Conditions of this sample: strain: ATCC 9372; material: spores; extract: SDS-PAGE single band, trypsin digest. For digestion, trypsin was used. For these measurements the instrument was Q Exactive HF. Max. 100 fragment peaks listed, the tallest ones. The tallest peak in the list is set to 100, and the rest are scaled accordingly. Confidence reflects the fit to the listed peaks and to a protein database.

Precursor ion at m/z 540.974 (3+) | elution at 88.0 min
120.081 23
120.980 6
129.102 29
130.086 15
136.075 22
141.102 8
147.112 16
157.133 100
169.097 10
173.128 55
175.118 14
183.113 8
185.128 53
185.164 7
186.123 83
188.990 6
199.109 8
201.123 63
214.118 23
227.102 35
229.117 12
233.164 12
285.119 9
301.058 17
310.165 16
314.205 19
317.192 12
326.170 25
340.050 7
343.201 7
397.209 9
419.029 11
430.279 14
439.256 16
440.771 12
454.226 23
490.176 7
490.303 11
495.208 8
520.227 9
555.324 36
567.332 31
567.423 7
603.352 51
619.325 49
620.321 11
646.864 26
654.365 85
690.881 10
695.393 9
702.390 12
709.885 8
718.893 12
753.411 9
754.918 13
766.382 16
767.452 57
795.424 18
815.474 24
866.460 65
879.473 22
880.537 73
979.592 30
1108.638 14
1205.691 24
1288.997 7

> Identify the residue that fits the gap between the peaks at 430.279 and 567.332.
Observed 137.053, residue mass 137.059, matched to histidine (H).

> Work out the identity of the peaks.
157.133	a2
654.365	y6
880.537	y8
201.123	internal-IS
767.452	y7
173.128	internal-IS-CO
185.128	b2
603.352	y11^2
227.102	internal-PE
567.332	y5
979.592	y9
646.864	y12^2
326.170	internal-PEV
1205.691	y11
314.205	internal-LIS
439.256	internal-PEVL
1108.638	y10
430.279	y4
175.118	y1
229.117	internal-EV
317.192	y3
718.893	y14^2
440.771	y8^2
490.303	y9^2
183.113	internal-IS-H2O
199.109	internal-PE-CO
709.885	y14-H2O^2

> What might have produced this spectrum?
#1 LAGSSPEVLISHIAAR: 0.99

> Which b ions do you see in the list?
b2.

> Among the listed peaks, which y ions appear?
y1, y3, y4, y5, y6, y7, y8, y9, y10, y11, y12 and y14.